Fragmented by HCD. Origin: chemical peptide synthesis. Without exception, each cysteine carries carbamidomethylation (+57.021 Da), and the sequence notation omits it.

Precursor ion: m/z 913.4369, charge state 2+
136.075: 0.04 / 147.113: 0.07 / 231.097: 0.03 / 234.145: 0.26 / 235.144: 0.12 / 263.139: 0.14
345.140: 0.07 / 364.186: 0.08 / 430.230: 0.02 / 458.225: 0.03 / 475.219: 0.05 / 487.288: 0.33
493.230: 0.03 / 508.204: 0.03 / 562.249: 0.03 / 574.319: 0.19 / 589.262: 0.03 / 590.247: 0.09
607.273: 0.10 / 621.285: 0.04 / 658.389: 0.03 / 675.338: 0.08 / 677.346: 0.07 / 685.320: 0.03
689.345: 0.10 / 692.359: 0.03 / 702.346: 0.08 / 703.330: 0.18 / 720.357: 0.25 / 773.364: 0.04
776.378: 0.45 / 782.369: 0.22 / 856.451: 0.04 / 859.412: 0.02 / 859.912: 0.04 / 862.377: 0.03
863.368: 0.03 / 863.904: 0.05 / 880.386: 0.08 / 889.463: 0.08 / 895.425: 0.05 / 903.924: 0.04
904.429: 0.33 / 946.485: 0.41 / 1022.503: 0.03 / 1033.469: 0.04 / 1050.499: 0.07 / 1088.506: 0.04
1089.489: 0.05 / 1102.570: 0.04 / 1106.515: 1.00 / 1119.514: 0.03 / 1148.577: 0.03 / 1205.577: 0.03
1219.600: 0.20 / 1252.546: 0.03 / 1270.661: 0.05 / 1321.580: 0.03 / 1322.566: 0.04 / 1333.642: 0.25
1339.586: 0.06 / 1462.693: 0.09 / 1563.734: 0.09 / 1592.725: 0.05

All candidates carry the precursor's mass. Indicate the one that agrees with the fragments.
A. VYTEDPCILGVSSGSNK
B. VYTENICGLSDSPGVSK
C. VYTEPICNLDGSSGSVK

(B)
Ion matches (b and y): 9 for A, 25 for B and 10 for C.

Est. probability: 0.99
Fragment matches: 136.08 = immonium Y, 147.11 = y1, 231.10 = TE internal, 234.15 = y2, 235.14 = a2, 263.14 = b2, 345.14 = TEN internal, 364.19 = b3, 458.23 = TENI internal, 475.22 = b4-H2O, 487.29 = y5, 493.23 = b4, 508.20 = YTEN internal, 574.32 = y6, 589.26 = b5-H2O, 590.25 = b5-NH3, 607.27 = b5, 689.35 = y7, 692.36 = a6, 702.35 = b6-H2O, 703.33 = b6-NH3, 720.36 = b6, 773.36 = y15-H2O²⁺, 776.38 = y8, 782.37 = y15²⁺, 862.38 = b7-H2O, 863.37 = b7-NH3, 863.90 = y16²⁺, 880.39 = b7, 889.46 = y9, 904.43 = prec-H2O²⁺, 946.49 = y10, 1022.50 = a9, 1033.47 = b9-NH3, 1050.50 = b9, 1088.51 = y11-H2O, 1089.49 = y11-NH3, 1106.52 = y11, 1119.51 = b10-H2O, 1219.60 = y12, 1252.55 = b11, 1321.58 = b12-H2O, 1322.57 = b12-NH3, 1333.64 = y13, 1339.59 = b12, 1462.69 = y14, 1563.73 = y15, 1592.73 = b15